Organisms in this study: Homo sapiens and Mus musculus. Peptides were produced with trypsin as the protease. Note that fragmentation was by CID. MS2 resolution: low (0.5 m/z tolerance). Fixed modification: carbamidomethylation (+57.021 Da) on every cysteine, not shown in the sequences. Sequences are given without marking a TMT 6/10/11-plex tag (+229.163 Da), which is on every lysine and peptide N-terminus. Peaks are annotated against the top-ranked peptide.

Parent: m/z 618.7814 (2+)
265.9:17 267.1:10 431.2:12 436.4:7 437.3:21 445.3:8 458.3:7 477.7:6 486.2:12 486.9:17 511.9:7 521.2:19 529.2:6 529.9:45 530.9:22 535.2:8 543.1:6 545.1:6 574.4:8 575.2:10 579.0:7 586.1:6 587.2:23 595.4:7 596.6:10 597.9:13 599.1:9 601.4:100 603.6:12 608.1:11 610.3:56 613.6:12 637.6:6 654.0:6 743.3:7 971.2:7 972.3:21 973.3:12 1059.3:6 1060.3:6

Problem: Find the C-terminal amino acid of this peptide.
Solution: Cysteine, written C.

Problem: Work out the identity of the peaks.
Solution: 265.9 (y_2), 596.6 (b_3), 743.3 (b_4), 486.2 (b_6++), 529.9 (b_7++), 610.3 (p-H2O++)

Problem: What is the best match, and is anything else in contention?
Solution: HQTM[+15.9949]EVSC (confidence 0.98)

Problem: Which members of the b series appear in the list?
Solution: b3, b4, b6 and b7.

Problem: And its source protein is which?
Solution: Protein NDRG3 (NDRG3, Q9UGV2, Homo sapiens), residues 368 to 375; it is shared, with other genes numbering 1.

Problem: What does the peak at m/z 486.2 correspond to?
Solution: At m/z 486.2 the ion is b_6++, which denotes the first 6 residues (HQTMEV), charge 2+.